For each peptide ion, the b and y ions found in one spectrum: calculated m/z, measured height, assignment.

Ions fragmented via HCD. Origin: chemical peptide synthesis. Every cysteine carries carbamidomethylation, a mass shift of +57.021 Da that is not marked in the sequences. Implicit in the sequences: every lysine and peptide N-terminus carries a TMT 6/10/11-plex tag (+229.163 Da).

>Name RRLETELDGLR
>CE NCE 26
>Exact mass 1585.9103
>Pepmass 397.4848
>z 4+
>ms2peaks
1) 173.116: 2% (y3++)
2) 175.119: 18% (y1)
3) 181.462: 1% (b2+++)
4) 230.629: 3% (y4++)
5) 262.171: 17% (b4+++)
6) 271.690: 1% (b2++)
7) 287.171: 2% (y5++)
8) 288.203: 8% (y2)
9) 295.854: 9% (b5+++)
10) 338.868: 100% (b6+++)
11) 345.224: 79% (y3)
12) 376.563: 25% (b7+++)
13) 392.753: 5% (b4++)
14) 414.905: 66% (b8+++)
15) 433.912: 8% (b9+++)
16) 460.251: 81% (y4)
17) 507.798: 93% (b6++)
18) 564.340: 11% (b7++)
19) 573.336: 17% (y5)
20) 621.854: 7% (b8++)
21) 650.365: 12% (b9++)
22) 702.378: 2% (y6)
23) 803.426: 3% (y7)

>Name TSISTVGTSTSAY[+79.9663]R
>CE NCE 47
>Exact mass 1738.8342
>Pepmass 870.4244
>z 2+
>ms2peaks
1) 175.119: 85% (y1)
2) 331.218: 72% (b1)
3) 418.149: 12% (y2)
4) 418.250: 100% (b2)
5) 489.186: 11% (y3)
6) 531.334: 33% (b3)
7) 576.218: 14% (y4)
8) 618.366: 39% (b4)
9) 677.265: 8% (y5)
10) 719.414: 40% (b5)
11) 764.297: 7% (y6)
12) 818.482: 11% (b6)
13) 865.345: 3% (y7)
14) 875.504: 13% (b7)
15) 922.367: 7% (y8)
16) 976.551: 3% (b8)
17) 1021.435: 3% (y9)
18) 1209.515: 2% (y11)

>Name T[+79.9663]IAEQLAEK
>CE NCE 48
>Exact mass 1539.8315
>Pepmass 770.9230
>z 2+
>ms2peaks
1) 376.276: 100% (y1)
2) 411.184: 22% (b1)
3) 505.318: 39% (y2)
4) 576.355: 49% (y3)
5) 595.305: 4% (b3)
6) 689.440: 21% (y4)
7) 724.348: 3% (b4)
8) 817.498: 7% (y5)
9) 946.541: 3% (y6)
10) 1017.578: 4% (y7)

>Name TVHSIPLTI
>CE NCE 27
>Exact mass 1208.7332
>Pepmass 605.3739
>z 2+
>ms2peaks
1) 233.150: 17% (y2)
2) 327.692: 9% (b4++)
3) 346.234: 2% (y3)
4) 384.234: 24% (b5++)
5) 430.286: 3% (b2)
6) 432.761: 17% (b6++)
7) 443.286: 80% (y4)
8) 489.303: 35% (b7++)
9) 539.827: 18% (b8++)
10) 556.370: 3% (y5)
11) 567.345: 6% (b3)
12) 654.377: 17% (b4)
13) 767.461: 100% (b5)
14) 977.598: 3% (b7)

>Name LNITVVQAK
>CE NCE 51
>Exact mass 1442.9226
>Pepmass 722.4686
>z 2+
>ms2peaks
1) 343.254: 72% (b1)
2) 376.276: 20% (y1)
3) 447.313: 13% (y2)
4) 457.297: 100% (b2)
5) 570.381: 28% (b3)
6) 575.371: 7% (y3)
7) 671.429: 29% (b4)
8) 674.440: 4% (y4)
9) 770.497: 7% (b5)
10) 773.508: 1% (y5)

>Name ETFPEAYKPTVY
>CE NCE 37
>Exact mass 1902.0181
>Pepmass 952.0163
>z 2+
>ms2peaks
1) 182.081: 2% (y1)
2) 281.150: 6% (y2)
3) 359.213: 79% (b1)
4) 460.260: 100% (b2)
5) 479.250: 11% (y4)
6) 607.329: 92% (b3)
7) 704.382: 8% (b4)
8) 712.895: 66% (b8++)
9) 761.421: 5% (b9++)
10) 811.945: 15% (b10++)
11) 833.424: 48% (b5)
12) 836.508: 30% (y5)
13) 861.479: 7% (b11++)
14) 904.461: 48% (b6)
15) 999.571: 10% (y6)
16) 1067.525: 35% (b7)
17) 1070.608: 9% (y7)
18) 1199.651: 3% (y8)
19) 1296.704: 19% (y9)
20) 1424.783: 3% (b8)
21) 1443.772: 2% (y10)
22) 1544.820: 2% (y11)

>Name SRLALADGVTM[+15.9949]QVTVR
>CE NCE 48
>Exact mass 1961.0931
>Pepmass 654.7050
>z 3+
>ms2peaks
1) 175.119: 100% (y1)
2) 237.155: 45% (b2++)
3) 237.655: 11% (y4++)
4) 274.187: 26% (y2)
5) 293.697: 6% (b3++)
6) 317.202: 15% (b1)
7) 329.216: 13% (b4++)
8) 375.235: 17% (y3)
9) 385.758: 9% (b5++)
10) 421.276: 12% (b6++)
11) 473.303: 14% (b2)
12) 474.303: 15% (y4)
13) 478.790: 75% (b7++)
14) 507.301: 49% (b8++)
15) 556.835: 11% (b9++)
16) 586.387: 7% (b3)
17) 602.362: 13% (y5)
18) 607.359: 4% (b10++)
19) 657.424: 14% (b4)
20) 770.509: 8% (b5)
21) 841.546: 7% (b6)
22) 956.573: 33% (b7)
23) 1013.594: 20% (b8)
24) 1112.662: 2% (b9)

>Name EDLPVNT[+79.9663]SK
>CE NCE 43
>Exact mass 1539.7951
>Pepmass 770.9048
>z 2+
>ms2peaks
1) 359.213: 16% (b1)
2) 376.276: 16% (y1)
3) 463.308: 17% (y2)
4) 474.240: 100% (b2)
5) 587.324: 24% (b3)
6) 684.377: 9% (b4)
7) 783.445: 7% (b5)
8) 897.488: 5% (b6)

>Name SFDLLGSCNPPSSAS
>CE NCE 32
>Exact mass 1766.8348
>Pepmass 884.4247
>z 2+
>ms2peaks
1) 317.202: 4% (b1)
2) 448.204: 12% (y5)
3) 464.271: 5% (b2)
4) 545.257: 100% (y6)
5) 579.298: 26% (b3)
6) 659.299: 3% (y7)
7) 692.382: 28% (b4)
8) 805.466: 34% (b5)
9) 862.487: 16% (b6)
10) 949.519: 14% (b7)
11) 1109.550: 12% (b8)
12) 1223.593: 45% (b9)

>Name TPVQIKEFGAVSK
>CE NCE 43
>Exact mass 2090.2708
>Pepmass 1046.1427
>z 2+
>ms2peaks
1) 331.218: 100% (b1)
2) 376.276: 36% (y1)
3) 428.271: 5% (b2)
4) 463.308: 47% (y2)
5) 527.339: 32% (b3)
6) 562.376: 18% (y3)
7) 563.373: 2% (b6++)
8) 627.895: 2% (b7++)
9) 633.413: 11% (y4)
10) 655.398: 66% (b4)
11) 662.405: 3% (y8++)
12) 690.435: 21% (y5)
13) 729.940: 4% (b9++)
14) 765.458: 3% (b10++)
15) 768.482: 17% (b5)
16) 782.977: 4% (y10++)
17) 837.503: 17% (y6)
18) 881.037: 7% (y12++)
19) 966.546: 10% (y7)
20) 1125.740: 7% (b6)
21) 1254.782: 8% (b7)
22) 1323.804: 5% (y8)

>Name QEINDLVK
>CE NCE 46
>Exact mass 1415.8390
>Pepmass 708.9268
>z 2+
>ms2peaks
1) 358.229: 70% (b1)
2) 376.276: 64% (y1)
3) 475.344: 18% (y2)
4) 487.271: 100% (b2)
5) 588.428: 23% (y3)
6) 600.355: 19% (b3)
7) 703.455: 7% (y4)
8) 714.398: 14% (b4)
9) 829.425: 91% (b5)
10) 942.509: 6% (b6)

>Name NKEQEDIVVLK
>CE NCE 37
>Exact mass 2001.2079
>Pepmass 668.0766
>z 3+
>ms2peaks
1) 344.213: 3% (b1)
2) 351.239: 2% (b2++)
3) 376.276: 20% (y1)
4) 415.760: 8% (b3++)
5) 479.790: 6% (b4++)
6) 489.360: 24% (y2)
7) 544.311: 7% (b5++)
8) 588.428: 22% (y3)
9) 601.825: 100% (b6++)
10) 658.367: 26% (b7++)
11) 687.497: 14% (y4)
12) 701.471: 1% (b2)
13) 707.901: 20% (b8++)
14) 757.435: 7% (b9++)
15) 800.581: 9% (y5)
16) 830.008: 1% (y10++)
17) 830.514: 2% (b3)
18) 915.608: 5% (y6)
19) 958.572: 1% (b4)
20) 1172.709: 1% (y8)
21) 1202.642: 7% (b6)
22) 1315.726: 3% (b7)
23) 1414.794: 2% (b8)
24) 1513.863: 1% (b9)

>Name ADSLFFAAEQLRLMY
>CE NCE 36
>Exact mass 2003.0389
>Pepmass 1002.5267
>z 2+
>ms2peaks
1) 182.081: 3% (y1)
2) 301.207: 32% (b1)
3) 313.122: 5% (y2)
4) 416.234: 100% (b2)
5) 426.206: 1% (y3)
6) 503.266: 45% (b3)
7) 582.307: 7% (y4)
8) 616.350: 33% (b4)
9) 695.391: 3% (y5)
10) 763.419: 28% (b5)
11) 789.927: 3% (b12++)
12) 823.449: 8% (y6)
13) 910.487: 12% (b6)
14) 952.492: 2% (y7)
15) 981.524: 10% (b7)
16) 1023.529: 4% (y8)
17) 1052.561: 6% (b8)
18) 1094.566: 4% (y9)
19) 1181.604: 3% (b9)
20) 1241.635: 2% (y10)
21) 1388.703: 1% (y11)

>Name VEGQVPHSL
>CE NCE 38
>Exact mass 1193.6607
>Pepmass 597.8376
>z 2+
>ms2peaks
1) 110.071: 10% (Imm-H)
2) 219.134: 2% (y2)
3) 329.239: 8% (b1)
4) 356.193: 10% (y3)
5) 453.246: 14% (y4)
6) 458.281: 9% (b2)
7) 488.774: 9% (b7++)
8) 515.303: 10% (b3)
9) 643.361: 100% (b4)
10) 742.430: 73% (b5)
11) 839.482: 1% (b6)